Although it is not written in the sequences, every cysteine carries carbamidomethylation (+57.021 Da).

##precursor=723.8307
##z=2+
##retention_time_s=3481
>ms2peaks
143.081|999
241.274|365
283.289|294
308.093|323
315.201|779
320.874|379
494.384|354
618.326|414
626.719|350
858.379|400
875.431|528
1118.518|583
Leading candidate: AAADGGEGAEMATPAK
Est. probability: 0.90
Competing matches: none in contention
Formula: C58H95N17O24S; Explained intensity: 57%; Cleavages seen: 5 of 15; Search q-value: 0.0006; Order not fixed by the main ion series: A3-D4, G5-E7, G8-E10, M11-T13, P14-K16
Ions assigned:
143.081: b2
315.201: y3
618.326: y6
875.431: y9
1118.518: y12

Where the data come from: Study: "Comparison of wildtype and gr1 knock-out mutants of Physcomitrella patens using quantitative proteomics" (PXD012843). Sample: Physcomitrium patens. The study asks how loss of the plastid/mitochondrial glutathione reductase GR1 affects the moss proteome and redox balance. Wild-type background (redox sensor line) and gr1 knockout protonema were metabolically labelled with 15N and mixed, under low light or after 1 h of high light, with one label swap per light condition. The sample: material: protonema; treatment: low light; mixed genotypes: wild type background (plastid roGFP2 sensor line) and gr1 knockout. Protease: trypsin. MS/MS on Q Exactive, fragmentation by HCD.